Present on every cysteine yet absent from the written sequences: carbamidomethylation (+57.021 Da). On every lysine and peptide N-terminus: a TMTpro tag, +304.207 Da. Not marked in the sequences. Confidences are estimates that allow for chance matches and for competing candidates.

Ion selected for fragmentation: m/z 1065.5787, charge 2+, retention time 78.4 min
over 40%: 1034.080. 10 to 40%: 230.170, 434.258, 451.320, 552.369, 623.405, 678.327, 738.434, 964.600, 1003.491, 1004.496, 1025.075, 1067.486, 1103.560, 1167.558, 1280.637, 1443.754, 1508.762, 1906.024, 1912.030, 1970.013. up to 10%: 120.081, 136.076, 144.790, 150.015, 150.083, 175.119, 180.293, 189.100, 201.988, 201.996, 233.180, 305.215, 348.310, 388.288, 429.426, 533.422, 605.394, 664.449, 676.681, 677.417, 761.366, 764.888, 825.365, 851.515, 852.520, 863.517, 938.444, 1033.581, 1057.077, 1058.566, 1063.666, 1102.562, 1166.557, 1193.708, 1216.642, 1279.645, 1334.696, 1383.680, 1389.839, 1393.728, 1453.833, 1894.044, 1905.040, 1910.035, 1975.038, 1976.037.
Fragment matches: {"305.215": "intact tag", "434.258": "b1", "451.320": "y1", "552.369": "y2", "605.394": "y3-H2O", "623.405": "y3", "678.327": "b3", "738.434": "y4", "761.366": "b4-CH4SO", "825.365": "b4", "851.515": "y5", "852.520": "y5 M+1", "938.444": "b5", "964.600": "y6", "1003.491": "b6-CH4SO", "1004.496": "b6-CH4SO M+1", "1033.581": "precursor-CH4SO(2+)", "1057.077": "precursor-NH3(2+)", "1063.666": "y7", "1067.486": "b6", "1102.562": "b7-CH4SO", "1166.557": "b7", "1279.645": "b8", "1280.637": "b8 M+1", "1443.754": "b10-CH4SO"}
Match: EEDM(+15.99)LEVLLDATK
How sure: 99%
Close rivals: n/a
PTMs: oxidation on M4
Formula: C80[13C]14H158N16[15N]4O32S
Monoisotopic mass: 2129.1423 Da
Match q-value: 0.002
Protein match: Tenascin-R (Tnr, Q8BYI9)
Measured neutral mass: 2129.143 Da

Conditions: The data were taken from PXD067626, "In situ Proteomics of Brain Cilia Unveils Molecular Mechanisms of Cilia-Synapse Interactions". The sample originates from Mus musculus. Sample details: extract: streptavidin-enriched biotinylated proteins; fraction: fraction 3. Proteins were subjected to digestion with trypsin. Fragment ions were generated by HCD.